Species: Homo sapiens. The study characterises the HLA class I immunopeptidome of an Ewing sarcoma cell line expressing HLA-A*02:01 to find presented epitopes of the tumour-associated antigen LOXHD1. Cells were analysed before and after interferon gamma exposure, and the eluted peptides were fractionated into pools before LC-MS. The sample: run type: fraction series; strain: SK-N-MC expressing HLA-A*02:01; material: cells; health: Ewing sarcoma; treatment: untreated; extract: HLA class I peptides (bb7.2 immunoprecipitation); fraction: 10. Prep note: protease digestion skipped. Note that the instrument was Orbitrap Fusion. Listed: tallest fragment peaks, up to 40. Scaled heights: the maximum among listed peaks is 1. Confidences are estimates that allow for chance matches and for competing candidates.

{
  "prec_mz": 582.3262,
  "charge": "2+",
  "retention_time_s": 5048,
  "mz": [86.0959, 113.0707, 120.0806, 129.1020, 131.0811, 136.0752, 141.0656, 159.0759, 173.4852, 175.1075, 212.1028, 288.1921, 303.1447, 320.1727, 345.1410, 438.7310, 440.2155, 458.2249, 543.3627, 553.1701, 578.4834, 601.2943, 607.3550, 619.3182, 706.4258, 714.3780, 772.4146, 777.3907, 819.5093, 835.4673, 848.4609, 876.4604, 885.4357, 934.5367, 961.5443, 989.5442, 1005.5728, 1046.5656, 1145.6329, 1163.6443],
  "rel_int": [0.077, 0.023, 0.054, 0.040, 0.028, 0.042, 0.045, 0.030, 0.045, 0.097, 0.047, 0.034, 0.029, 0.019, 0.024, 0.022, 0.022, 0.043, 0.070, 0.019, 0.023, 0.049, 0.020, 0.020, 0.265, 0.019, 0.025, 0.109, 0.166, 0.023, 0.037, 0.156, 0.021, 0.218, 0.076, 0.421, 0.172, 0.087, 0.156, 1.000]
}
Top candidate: GTADLYRVLGV (confident, 99%)
Mods: none; Calculated mass: 1162.6346 Da; Precursor mass error: +2.8 ppm; Matched intensity: 85%; Bonds covered: 9 of 10; Protein: DnaJ homolog subfamily C member 9 (DNAJC9, Q8WXX5); Position in protein: 12-22; Organism: Homo sapiens; Observed mass: 1162.638 Da
Annotation:
86.10: Imm-L/I
131.08: a2
136.08: Imm-Y
141.07: b2-H2O
159.08: b2
175.11: y2
212.10: b3-H2O
288.19: y3
320.17: internal-YR
345.14: b4
438.73: b8 2+
440.22: b5-H2O
458.22: b5
543.36: y5
706.43: y6
777.39: b7
819.51: y7
848.46: a8
876.46: b8
934.54: y8
961.54: a9
989.54: b9
1005.57: y9
1046.57: b10
1163.64: p